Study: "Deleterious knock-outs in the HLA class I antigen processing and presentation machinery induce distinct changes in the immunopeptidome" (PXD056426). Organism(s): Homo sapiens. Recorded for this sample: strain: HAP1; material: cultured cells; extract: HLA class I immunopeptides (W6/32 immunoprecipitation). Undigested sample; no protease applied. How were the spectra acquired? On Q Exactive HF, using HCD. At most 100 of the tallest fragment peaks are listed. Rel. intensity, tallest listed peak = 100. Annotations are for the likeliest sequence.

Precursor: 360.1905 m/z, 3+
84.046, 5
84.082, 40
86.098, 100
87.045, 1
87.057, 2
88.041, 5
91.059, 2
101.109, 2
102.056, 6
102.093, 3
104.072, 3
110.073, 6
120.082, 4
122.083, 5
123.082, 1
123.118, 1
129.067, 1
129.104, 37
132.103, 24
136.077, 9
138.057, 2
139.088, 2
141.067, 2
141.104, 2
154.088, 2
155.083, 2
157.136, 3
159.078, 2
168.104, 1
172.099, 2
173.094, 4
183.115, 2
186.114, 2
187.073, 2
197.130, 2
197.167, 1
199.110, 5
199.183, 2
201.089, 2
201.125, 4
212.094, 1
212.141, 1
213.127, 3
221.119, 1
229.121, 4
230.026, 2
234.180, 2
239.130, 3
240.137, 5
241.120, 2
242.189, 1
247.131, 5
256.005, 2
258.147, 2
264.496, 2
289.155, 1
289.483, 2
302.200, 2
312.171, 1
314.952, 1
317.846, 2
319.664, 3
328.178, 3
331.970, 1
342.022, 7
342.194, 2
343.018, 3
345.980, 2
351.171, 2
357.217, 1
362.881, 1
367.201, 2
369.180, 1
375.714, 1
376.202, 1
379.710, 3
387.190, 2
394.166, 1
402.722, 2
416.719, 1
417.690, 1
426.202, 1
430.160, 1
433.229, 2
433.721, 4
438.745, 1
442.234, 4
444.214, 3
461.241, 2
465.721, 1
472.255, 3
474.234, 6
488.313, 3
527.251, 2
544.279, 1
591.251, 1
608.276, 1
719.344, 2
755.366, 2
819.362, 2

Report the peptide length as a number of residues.
9 residues.

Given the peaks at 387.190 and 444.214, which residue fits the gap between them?
A gap of 57.024 fits glycine (G), residue mass 57.021.

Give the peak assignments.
{"132.103": "y1+ +L", "247.131": "y2+ +D", "488.313": "y4+ +KI", "258.147": "b2+ +KE", "387.190": "b3+ +E", "444.214": "b4+ +G", "591.251": "b5+ +M[Oxidation]", "719.344": "b6+ +K", "416.719": "b7++ +I", "474.234": "b8++ +D", "229.121": "y2-H2O+", "240.137": "b2-H2O+", "241.120": "b2-NH3+", "369.180": "b3-H2O+", "426.202": "b4-H2O+", "527.251": "b5-CH4SO+", "351.171": "b6-H2O++", "465.721": "b8-NH3++", "101.109": "a1+", "357.217": "KID internal", "84.046": "immonium E-H2O", "84.082": "immonium K-NH3", "86.098": "immonium L/I", "88.041": "immonium D", "102.056": "immonium E"}

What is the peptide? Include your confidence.
KEEGM[Oxidation]KIDL (very high)

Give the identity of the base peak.
The peak at m/z 86.098 comes from immonium L/I, that is, the immonium ion of leucine or isoleucine.

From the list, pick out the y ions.
y1, y2 and y4.

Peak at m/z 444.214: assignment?
The ion b4+ gives the peak at m/z 444.214; it corresponds to the first 4 residues (KEEG), charge 1+.